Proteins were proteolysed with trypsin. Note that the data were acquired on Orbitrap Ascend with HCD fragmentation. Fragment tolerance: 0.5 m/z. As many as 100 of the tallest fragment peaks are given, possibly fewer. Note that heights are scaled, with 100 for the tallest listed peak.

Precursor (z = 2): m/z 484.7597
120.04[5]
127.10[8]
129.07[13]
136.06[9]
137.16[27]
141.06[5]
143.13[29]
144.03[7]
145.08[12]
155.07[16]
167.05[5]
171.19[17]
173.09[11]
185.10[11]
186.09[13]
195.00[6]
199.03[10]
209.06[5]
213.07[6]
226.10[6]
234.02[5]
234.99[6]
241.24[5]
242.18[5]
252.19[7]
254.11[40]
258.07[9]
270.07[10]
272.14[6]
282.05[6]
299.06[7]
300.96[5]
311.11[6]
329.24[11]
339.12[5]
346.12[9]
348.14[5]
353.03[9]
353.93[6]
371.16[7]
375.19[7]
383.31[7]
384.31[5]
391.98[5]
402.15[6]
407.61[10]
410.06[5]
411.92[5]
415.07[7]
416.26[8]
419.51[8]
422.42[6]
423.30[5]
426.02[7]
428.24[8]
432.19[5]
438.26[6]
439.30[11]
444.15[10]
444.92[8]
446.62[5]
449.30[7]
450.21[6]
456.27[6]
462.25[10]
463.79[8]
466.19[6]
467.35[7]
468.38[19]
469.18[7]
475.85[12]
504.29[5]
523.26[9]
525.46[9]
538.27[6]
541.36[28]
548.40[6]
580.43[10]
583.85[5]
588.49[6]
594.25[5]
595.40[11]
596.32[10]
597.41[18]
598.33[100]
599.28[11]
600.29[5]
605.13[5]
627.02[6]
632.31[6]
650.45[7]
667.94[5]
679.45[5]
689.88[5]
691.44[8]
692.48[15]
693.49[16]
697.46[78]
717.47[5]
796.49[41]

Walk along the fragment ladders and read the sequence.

Precursor (2+) at m/z 484.7597: neutral mass 967.505 Da.

y-ion series, C-terminus onward, starting at 19.018 (water plus a proton):
y? 242.18: +223.16 = an open gap
y? 329.24: +87.06 = S
y? 444.15: +114.91 = D
y? 541.36: +97.21 = P
y? 598.33: +56.97 = G
y? 697.46: +99.13 = V
y? 796.49: +99.03 = V
Remaining mass between the last y ion and MH+: 172.02 = maybe A + T, or D + G; order not shown

b series, reading in from the N-terminus, initial value a proton (1.007):
b2 173.09: +172.08 = maybe A + T, or D + G; order not shown
b3 272.14: +99.05 = V
b? 428.24: +156.10 = maybe R, or G + V; order not shown
b? 525.46: +97.22 = P

That gives <gap 172.08>VVGPDS<gap 223.16>; these steps do not settle the rest.

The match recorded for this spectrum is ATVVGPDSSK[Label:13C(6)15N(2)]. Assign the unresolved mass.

172.08 Da is AT, whose residues add up to 172.085.
223.16 Da is SK[Label:13C(6)15N(2)], whose residues add up to 223.141.
Peptide mass: 967.507 Da (calculated).

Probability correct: 99%
Peaks accounted for:
* 242.18 = y2
* 329.24 = y3
* 444.15 = y4
* 541.36 = y5
* 598.33 = y6
* 697.46 = y7
* 796.49 = y8
* 173.09 = b2
* 272.14 = b3
* 428.24 = b5
* 525.46 = b6
* 137.16 = y1-H2O
* 523.26 = y5-H2O
* 679.45 = y7-H2O
* 254.11 = b3-H2O
* 145.08 = a2
* 155.07 = b2-H2O or y1
* 475.85 = precursor-H2O²⁺
* 599.28 = y6 iso1